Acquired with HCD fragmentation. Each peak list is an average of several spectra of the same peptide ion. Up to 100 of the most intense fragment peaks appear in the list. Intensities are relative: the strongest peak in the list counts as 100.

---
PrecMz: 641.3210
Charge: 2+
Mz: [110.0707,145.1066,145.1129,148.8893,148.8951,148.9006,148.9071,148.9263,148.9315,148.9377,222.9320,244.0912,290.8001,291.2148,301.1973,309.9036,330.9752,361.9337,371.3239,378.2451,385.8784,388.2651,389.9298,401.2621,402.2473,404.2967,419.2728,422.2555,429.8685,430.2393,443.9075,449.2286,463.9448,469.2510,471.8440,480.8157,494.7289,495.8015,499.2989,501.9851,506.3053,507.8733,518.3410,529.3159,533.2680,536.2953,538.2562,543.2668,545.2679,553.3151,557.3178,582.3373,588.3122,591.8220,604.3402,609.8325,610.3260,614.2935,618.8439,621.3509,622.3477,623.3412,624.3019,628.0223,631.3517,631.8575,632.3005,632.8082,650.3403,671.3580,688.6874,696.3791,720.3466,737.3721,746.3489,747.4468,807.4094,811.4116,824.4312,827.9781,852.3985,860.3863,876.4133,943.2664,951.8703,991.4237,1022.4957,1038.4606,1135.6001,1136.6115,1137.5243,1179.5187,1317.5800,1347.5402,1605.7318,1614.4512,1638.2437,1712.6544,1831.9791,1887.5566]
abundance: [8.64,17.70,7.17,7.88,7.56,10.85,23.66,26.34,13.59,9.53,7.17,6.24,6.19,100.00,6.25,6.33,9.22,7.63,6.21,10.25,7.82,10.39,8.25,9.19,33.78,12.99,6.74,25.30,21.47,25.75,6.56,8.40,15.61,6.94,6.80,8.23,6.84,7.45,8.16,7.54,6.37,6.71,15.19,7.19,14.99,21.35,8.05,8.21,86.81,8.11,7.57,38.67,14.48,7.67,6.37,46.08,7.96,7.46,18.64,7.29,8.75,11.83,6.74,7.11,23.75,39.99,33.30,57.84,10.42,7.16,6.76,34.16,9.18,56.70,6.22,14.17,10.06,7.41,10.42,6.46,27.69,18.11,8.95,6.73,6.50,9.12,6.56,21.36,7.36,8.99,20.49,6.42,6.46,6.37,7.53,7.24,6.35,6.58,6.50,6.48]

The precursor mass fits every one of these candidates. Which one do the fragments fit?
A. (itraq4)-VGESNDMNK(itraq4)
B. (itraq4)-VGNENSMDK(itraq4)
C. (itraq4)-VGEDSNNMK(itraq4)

Candidate C.

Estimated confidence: almost certain
Fragment annotation:
145.1066 → intact tag
291.2148 → y1
301.1973 → b2
402.2473 → a3
422.2555 → y2
430.2393 → b3
536.2953 → y3
545.2679 → b4
614.2935 → b5-H2O
632.3005 → b5
632.8082 → precursor-NH3^2
650.3403 → y4
720.3466 → y5-NH3
737.3721 → y5
746.3489 → b6
852.3985 → y6
860.3863 → b7
991.4237 → b8
1038.4606 → y8